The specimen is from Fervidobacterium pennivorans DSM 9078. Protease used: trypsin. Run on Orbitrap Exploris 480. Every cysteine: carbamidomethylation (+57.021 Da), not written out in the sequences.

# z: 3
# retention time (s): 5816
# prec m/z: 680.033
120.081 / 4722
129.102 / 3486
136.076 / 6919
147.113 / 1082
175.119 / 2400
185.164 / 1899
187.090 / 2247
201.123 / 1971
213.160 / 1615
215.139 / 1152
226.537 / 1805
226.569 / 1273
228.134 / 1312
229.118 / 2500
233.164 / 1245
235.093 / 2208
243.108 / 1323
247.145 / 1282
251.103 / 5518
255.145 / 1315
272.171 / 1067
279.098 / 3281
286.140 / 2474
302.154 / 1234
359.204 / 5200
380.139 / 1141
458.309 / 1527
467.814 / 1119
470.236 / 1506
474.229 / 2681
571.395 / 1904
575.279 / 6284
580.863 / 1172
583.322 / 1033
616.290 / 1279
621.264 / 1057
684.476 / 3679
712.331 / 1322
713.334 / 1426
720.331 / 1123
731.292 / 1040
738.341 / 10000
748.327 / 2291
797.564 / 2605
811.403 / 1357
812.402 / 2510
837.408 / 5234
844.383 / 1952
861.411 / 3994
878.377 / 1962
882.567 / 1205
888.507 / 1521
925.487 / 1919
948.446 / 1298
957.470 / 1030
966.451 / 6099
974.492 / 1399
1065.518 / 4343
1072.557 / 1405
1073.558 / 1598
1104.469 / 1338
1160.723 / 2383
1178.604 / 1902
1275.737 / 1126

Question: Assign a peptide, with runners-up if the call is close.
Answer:
- MMGSDKIDPEHLLLGILR (firm)

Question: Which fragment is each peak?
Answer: {"y1": 175.119, "a2": 235.093, "y4": 458.309, "y8++": 467.814, "y5": 571.395, "y10++": 580.863, "b11++": 621.264, "y6": 684.476, "y7": 797.564, "b8": 878.377, "y16++": 888.507, "b10": 1104.469, "y10": 1160.723, "y11": 1275.737}

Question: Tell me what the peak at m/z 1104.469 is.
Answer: The annotation at m/z 1104.469 is b10, which stands for the first 10 residues (MMGSDKIDPE), charge 1+.

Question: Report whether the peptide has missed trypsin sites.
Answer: Count: 1. Location: after K6.